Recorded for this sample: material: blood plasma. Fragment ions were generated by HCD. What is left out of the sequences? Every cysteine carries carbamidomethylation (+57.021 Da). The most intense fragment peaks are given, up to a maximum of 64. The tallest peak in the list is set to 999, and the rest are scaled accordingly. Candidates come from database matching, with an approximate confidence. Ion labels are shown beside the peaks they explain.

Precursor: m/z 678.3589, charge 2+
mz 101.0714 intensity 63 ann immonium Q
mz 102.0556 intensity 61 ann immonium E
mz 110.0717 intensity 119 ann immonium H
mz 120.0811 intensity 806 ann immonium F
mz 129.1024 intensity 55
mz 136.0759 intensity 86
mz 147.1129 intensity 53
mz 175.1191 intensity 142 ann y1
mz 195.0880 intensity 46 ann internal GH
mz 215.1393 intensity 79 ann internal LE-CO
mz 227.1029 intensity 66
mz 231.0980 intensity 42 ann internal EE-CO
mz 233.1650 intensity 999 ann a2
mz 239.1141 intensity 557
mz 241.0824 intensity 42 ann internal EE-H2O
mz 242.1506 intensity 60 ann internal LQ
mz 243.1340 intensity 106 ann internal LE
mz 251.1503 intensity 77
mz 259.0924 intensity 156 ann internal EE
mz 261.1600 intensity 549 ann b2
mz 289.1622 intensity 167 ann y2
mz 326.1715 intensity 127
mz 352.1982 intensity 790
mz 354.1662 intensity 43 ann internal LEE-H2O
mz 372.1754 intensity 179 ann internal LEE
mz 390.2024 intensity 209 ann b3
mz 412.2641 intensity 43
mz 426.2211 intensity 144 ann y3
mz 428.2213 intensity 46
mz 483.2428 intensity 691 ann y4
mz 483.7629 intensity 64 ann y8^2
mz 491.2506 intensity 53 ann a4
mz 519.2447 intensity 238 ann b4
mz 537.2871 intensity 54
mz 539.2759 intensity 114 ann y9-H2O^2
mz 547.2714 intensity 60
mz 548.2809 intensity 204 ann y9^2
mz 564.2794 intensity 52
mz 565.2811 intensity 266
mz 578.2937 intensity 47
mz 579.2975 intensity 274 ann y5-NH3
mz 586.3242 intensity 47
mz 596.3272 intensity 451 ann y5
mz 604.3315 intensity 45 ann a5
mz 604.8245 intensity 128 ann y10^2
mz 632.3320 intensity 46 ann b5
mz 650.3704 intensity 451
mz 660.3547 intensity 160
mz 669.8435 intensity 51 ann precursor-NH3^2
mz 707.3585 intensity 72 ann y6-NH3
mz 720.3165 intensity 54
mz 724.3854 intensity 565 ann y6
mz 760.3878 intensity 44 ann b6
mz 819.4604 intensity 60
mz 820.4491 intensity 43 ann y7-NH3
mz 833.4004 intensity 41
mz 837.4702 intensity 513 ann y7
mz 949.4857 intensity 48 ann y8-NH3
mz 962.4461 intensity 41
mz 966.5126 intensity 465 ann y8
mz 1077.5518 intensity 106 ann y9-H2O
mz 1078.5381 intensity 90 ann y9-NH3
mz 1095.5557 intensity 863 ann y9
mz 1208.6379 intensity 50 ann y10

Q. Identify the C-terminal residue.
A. Arginine, symbol R.

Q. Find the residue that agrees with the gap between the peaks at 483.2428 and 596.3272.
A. Observed 113.0844, residue mass 113.0841, matched to leucine or isoleucine (L/I).

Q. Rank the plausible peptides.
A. FLEELQLGHNR [0.99]

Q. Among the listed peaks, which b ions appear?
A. b2, b3, b4, b5 and b6.

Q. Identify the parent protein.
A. Insulin-like growth factor-binding protein complex acid labile subunit (IGFALS, P35858), residues 315 to 325.

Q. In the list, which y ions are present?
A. y1, y2, y3, y4, y5, y6, y7, y8, y9 and y10.

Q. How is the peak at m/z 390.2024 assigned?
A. m/z 390.2024 = b3; the first 3 residues (FLE), charge 1+.